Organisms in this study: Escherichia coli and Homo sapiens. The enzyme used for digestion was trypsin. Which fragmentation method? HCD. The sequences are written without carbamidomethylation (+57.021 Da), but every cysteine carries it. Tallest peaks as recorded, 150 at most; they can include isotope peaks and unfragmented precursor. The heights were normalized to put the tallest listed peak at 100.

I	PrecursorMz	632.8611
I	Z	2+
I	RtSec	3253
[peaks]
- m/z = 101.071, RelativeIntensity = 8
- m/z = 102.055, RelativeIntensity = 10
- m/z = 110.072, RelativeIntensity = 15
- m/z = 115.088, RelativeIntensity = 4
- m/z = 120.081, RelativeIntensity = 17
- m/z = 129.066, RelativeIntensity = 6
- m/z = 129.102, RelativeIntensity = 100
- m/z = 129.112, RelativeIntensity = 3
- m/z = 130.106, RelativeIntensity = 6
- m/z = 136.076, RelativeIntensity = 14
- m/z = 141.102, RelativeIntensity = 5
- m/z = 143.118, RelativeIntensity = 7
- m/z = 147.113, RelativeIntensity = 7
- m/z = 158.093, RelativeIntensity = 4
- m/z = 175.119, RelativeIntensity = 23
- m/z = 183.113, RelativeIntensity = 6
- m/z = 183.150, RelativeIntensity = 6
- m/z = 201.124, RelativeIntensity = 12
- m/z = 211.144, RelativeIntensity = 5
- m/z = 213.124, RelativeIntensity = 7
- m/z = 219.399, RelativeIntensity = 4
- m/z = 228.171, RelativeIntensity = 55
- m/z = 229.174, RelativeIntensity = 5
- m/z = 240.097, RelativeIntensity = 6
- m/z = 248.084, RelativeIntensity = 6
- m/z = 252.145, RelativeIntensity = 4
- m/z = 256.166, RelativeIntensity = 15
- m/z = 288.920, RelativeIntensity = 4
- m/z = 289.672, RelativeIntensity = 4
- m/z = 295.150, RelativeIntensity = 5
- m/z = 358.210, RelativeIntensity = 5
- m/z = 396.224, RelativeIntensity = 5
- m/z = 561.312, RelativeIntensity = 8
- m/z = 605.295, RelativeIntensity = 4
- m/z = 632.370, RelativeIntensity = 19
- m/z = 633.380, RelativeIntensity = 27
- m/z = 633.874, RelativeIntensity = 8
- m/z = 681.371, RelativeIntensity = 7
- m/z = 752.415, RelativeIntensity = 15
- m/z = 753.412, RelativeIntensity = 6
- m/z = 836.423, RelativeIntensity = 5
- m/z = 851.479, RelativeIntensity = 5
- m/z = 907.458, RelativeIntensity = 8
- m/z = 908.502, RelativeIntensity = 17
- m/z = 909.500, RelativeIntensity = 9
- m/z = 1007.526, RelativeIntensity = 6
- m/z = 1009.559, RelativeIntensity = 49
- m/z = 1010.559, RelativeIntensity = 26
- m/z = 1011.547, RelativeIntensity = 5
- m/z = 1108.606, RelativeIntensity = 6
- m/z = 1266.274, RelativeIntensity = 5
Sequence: KVEGVYTNARK (prob. 90%)
PTMs: none; Theoretical neutral mass: 1263.6935 Da; Error: +11.1 ppm; Matched intensity: 42%; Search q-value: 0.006
Labelled peaks: 147.11 [y1]; 752.42 [y6]; 851.48 [y7]; 908.50 [y8]; 228.17 [b2]; 129.10 [y1-H2O]; 211.14 [b2-NH3]; 396.22 [b4-H2O]; 102.06 [imm E]; 136.08 [imm Y]; 130.11 [y1-H2O isotope]; 229.17 [b2 isotope]; 753.41 [y6 isotope]; 909.50 [y8 isotope]